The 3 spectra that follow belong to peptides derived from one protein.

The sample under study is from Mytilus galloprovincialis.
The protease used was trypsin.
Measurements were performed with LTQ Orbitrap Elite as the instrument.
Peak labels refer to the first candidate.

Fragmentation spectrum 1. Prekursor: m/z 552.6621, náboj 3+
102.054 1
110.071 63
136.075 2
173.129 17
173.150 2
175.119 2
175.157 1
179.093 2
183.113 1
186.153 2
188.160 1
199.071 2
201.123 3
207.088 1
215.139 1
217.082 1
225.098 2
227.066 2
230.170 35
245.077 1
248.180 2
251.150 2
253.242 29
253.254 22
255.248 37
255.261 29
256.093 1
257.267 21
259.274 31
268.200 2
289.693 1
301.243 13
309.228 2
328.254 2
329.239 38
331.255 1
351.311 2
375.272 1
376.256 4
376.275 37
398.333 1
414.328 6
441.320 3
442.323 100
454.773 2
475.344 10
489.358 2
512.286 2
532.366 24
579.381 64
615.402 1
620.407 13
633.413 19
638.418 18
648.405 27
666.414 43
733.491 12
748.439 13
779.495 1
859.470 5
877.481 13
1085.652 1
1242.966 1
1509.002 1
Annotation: 376.28: y1 | 475.34: y2 | 532.37: y3 | 633.41: y4 | 748.44: y5 | 877.48: y6 | 329.24: b1 | 442.32: b2 | 579.38: b3 | 666.41: b4 | 779.50: b5 | 454.77: b6^2+ | 512.29: b7^2+ | 615.40: y4-H2O | 859.47: y6-H2O | 648.41: b4-H2O | 301.24: a1 | 414.33: a2 | 638.42: a4 | 173.13: internal SI-CO | 183.11: internal SI-H2O | 199.07: internal DT-H2O | 201.12: internal SI | 207.09: internal HS-H2O | 217.08: internal DT | 225.10: internal HS | 227.07: internal ED-H2O | 245.08: internal ED | 251.15: internal LH | 102.05: imm. E | 110.07: imm. H | 230.17: cleaved tag
Top hit: (+229.16)-VLHSIEDTGVK(+229.16) - confident, 99%

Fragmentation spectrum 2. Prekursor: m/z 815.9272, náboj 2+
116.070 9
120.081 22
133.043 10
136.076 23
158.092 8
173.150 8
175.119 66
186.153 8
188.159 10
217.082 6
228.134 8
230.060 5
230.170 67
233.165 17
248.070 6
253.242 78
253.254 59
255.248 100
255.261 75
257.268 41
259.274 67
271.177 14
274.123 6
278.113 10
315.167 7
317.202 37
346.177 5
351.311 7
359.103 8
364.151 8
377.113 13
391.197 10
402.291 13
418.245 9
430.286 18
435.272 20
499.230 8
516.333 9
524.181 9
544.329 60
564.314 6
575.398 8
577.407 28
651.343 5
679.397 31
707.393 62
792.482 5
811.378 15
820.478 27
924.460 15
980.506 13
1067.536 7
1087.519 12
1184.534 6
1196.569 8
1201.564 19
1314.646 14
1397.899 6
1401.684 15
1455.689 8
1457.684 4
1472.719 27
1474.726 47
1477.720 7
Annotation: 175.12: y1 | 435.27: y3 | 564.31: y4 | 651.34: y5 | 811.38: y6 | 924.46: y7 | 1087.52: y8 | 1201.56: y9 | 1314.65: y10 | 317.20: b1 | 430.29: b2 | 544.33: b3 | 707.39: b4 | 820.48: b5 | 980.51: b6 | 1067.54: b7 | 1196.57: b8 | 158.09: y1-NH3 | 271.18: y2-NH3 | 418.25: y3-NH3 | 1184.53: y9-NH3 | 402.29: a2 | 516.33: a3 | 679.40: a4 | 792.48: a5 | 359.10: internal C(+57.02)SE-H2O | 364.15: internal SEF | 377.11: internal C(+57.02)SE | 391.20: internal LNY | 524.18: internal C(+57.02)SEF | 120.08: imm. F | 133.04: imm. C(cam) | 136.08: imm. Y | 230.17: cleaved tag
Top hit: (+229.16)-SLNYLC(+57.02)SEFIR - confident, 99%

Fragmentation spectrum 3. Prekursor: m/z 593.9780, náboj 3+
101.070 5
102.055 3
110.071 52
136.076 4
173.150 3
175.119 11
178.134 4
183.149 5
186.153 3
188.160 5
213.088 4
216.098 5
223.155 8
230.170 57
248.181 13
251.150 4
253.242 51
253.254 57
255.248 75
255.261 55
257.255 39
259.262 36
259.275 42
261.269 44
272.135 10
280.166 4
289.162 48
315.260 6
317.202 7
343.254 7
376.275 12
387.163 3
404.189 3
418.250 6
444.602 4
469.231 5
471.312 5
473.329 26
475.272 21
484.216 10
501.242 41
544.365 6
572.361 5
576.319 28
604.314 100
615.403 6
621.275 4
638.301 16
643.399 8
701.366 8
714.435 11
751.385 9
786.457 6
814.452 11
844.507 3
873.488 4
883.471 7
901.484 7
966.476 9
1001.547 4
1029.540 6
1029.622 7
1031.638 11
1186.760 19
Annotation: 175.12: y1 | 289.16: y2 | 404.19: y3 | 501.24: y4 | 638.30: y5 | 751.39: y6 | 966.48: y8 | 317.20: b1 | 418.25: b2 | 475.27: b3 | 604.31: b4 | 701.37: b5 | 814.45: b6 | 901.48: b7 | 1029.54: b8 | 272.14: y2-NH3 | 387.16: y3-NH3 | 484.22: y4-NH3 | 621.28: y5-NH3 | 883.47: b7-H2O | 576.32: a4 | 786.46: a6 | 873.49: a7 | 1001.55: a8 | 101.07: imm. Q | 102.06: imm. E | 110.07: imm. H | 230.17: cleaved tag
Top hit: (+229.16)-STGEPLSQLHPDNR - confident, 99%
Likely also present: (+229.16)-LQTAAPK(+229.16) (2+), giving 376.28: y1 | 471.31: b2 | 473.33: y2 | 544.37: y3 | 572.36: b3 | 615.40: y4 | 643.40: b4 | 714.44: b5 | 844.51: y6

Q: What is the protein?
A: Leucine-rich PPR motif-containing protein, mitochondrial (MGAL_10B060224, A0A8B6CJW3).

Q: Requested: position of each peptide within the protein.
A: STGEPLSQLHPDNR (120-133), VLHSIEDTGVK (621-631), SLNYLCSEFIR (851-861).

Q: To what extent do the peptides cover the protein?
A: The protein has 988 residues and they cover 36 of them (4%).